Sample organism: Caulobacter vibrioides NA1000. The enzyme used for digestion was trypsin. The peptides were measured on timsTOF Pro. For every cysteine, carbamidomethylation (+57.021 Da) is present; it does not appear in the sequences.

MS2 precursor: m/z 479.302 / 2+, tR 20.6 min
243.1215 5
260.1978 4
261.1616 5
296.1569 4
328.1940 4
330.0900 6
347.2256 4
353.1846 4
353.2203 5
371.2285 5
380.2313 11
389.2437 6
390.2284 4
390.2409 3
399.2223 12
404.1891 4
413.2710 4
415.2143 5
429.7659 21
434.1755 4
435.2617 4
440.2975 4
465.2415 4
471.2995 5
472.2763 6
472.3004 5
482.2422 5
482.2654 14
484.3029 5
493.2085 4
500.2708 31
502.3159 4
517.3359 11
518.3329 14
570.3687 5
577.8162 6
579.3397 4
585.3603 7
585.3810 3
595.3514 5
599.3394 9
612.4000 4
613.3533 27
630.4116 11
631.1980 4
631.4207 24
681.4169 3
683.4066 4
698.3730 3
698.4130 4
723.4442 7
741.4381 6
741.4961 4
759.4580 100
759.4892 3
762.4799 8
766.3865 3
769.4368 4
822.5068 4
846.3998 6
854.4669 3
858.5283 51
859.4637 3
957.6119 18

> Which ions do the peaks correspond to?
y2 +IK	260.1978
y3 +E	389.2437
y4 +K	517.3359
y5 +L	630.4116
y6 +E	759.4580
y6(2+)	380.2313
y7 +V	858.5283
y7(2+)	429.7659
b6	698.4130
y3-H2O	371.2285
y5-H2O	612.4000
y6-H2O	741.4381
int. ELKE	500.2708

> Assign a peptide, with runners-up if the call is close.
1. VVELKEIK (confidence 0.99)

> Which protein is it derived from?
Translation initiation factor IF-3 (infC, B8H312), residues 87 to 94.

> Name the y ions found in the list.
y2, y3, y4, y5, y6 and y7.

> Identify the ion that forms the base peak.
m/z 759.4580 = y6; the last 6 residues (ELKEIK), charge 1+.

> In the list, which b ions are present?
b6.